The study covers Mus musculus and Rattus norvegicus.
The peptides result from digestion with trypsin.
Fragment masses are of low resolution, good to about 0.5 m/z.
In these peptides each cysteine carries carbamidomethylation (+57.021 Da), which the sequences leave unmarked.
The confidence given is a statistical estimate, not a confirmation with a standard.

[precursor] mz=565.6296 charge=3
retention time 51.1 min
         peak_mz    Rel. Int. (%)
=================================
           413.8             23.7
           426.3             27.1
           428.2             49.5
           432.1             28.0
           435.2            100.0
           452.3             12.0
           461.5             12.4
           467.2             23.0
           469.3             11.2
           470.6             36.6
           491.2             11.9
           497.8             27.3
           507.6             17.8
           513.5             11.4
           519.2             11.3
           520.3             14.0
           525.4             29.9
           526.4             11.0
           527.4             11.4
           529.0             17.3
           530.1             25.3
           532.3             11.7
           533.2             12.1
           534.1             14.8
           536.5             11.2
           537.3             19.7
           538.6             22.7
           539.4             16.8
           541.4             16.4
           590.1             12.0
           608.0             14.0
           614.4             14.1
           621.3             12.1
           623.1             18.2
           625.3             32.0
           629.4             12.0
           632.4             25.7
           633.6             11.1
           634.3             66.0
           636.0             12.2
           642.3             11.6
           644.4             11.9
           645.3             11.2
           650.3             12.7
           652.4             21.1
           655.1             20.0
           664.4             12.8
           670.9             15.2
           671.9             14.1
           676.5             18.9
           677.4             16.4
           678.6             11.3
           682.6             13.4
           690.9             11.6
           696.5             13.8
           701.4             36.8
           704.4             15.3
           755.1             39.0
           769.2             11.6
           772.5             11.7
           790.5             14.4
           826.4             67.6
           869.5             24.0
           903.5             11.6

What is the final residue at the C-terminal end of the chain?
Arginine, symbol R.

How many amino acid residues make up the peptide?
Its length is 15 residues.

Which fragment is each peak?
y4: 428.2
y5 +W: 614.4
y6 +S: 701.4
y8 +PA: 869.5
y8++: 435.2
y9++ +A: 470.6
y12++ +PPE: 632.4
y13++ +Q: 696.5
b3 +RFQ: 432.1
b7: 826.4
b7++: 413.8
b9++ +PA: 497.8
b10++ +S: 541.4
b11++ +W: 634.3
b11-H2O++: 625.3

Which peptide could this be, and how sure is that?
RFQPPEAPASWPGVR - 0.99

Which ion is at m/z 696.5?
The annotation at m/z 696.5 is y13++, which stands for the last 13 residues (QPPEAPASWPGVR), charge 2+.

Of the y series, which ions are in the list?
y4, y5, y6, y8, y9, y12 and y13.

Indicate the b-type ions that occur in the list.
b3, b7, b9, b10 and b11.

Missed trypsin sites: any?
1, namely after R1.